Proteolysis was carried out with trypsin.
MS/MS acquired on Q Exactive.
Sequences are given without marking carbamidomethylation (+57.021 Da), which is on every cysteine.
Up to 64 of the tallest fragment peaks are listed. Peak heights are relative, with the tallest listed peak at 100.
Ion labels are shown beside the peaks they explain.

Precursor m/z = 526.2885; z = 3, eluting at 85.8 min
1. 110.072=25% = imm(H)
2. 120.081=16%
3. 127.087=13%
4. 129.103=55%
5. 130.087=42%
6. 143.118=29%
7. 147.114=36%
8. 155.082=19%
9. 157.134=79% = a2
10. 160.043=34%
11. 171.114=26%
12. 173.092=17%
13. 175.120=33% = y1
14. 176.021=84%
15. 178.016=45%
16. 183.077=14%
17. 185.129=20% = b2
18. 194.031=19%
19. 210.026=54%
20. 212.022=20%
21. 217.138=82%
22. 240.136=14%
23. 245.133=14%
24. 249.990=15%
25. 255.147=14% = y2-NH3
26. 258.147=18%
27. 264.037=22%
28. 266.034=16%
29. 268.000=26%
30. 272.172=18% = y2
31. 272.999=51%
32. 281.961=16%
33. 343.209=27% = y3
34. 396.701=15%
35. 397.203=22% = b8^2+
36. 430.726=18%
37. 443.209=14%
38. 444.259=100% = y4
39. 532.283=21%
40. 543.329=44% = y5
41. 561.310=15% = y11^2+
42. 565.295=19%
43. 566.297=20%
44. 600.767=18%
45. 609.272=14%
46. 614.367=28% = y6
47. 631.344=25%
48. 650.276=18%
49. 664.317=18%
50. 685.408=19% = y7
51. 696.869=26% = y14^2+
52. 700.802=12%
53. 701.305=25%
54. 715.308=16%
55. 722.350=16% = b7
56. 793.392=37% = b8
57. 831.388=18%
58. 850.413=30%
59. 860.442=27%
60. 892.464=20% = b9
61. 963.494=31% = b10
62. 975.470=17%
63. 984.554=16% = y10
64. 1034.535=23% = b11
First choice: AIDGVHEAVAAVTAPR
Reliability: 0.99
Runners-up: n/a
Mods: none
Formula: C68H113N21O22
Cleavages seen: 12 of 15
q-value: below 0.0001
Precursor neutral mass: 1575.844 Da
Order not fixed by the main ion series: A1-I2, D3-V5